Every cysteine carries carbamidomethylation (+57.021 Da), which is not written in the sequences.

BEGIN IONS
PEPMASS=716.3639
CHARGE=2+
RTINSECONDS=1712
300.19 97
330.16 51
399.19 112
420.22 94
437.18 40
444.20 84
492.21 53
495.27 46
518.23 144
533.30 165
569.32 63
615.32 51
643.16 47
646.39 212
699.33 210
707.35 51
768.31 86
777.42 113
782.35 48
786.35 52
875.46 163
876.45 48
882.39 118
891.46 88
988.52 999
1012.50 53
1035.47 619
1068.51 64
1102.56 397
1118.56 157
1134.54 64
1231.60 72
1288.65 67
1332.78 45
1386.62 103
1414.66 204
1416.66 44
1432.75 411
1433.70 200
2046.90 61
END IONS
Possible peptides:
* SLENPNMLLSASR [confident]
Formula: C59H102N18O21S | Error: -3.9 ppm | Backbone bonds with an ion: 8 of 12 | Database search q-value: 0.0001 | Source protein: Guanine nucleotide-binding protein subunit beta-like protein (PDIGIT_LOCUS3301, A0A9W4U5K9) | Neutral mass: 1430.713 Da | Cleavage: one end was not made by the enzyme | Residues the ladder does not order: S1-L2, S10-R13
Labelled peaks:
ion	m/z
y9	988.52
y10	1102.56
y6	646.39
y5	533.30
b8-NH3	882.39
y7	777.42
y4	420.22
y8	891.46
b7-H2O	768.31
b4	444.20
y11	1231.60
b9	1012.50
b7	786.35
b3	330.16
parent-H2O^2	707.35

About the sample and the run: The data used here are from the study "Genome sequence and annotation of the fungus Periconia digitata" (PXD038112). The material is from Periconia digitata. Conditions of this sample: strain: Y3 (CNCM I-4278); material: mycelium. Protein digestion was performed with trypsin. For these measurements the instrument was timsTOF Pro.